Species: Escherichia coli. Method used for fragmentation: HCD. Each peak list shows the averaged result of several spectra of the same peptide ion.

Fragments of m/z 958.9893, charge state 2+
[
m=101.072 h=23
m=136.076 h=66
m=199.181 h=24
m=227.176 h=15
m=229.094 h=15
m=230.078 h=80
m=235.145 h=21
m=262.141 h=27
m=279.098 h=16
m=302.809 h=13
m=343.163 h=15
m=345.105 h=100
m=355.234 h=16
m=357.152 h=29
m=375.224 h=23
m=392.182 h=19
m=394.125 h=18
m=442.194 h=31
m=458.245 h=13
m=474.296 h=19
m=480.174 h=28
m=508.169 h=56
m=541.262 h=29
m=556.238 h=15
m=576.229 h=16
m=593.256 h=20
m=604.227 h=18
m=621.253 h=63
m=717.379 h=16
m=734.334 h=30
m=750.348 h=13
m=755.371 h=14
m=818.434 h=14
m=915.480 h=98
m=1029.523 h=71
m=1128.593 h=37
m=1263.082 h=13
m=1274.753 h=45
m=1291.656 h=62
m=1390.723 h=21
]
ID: AVNNQVYVNPTNEVIDK
Certainty: 99%
Mods: none
Molecular formula: C83H133N23O29
Calculated monoisotopic mass: 1915.9640 Da
Intensity explained: 47%
From protein: Phosphoenolpyruvate-protein phosphotransferase (ptsI, P08839)
Species: Escherichia coli
Order taken from the database: A1-Q5, N12-E13, D16-K17
What each peak is: 101.072 imm. Q | 136.076 imm. Y | 262.141 y2 | 343.163 internal NEV | 357.152 internal NNQ | 375.224 y3 | 442.194 internal PTNE | 458.245 y8++ | 474.296 y4 | 541.262 internal PTNEV | 717.379 y6 | 818.434 y7 | 915.480 y8 | 1029.523 y9 | 1128.593 y10 | 1291.656 y11 | 1390.723 y12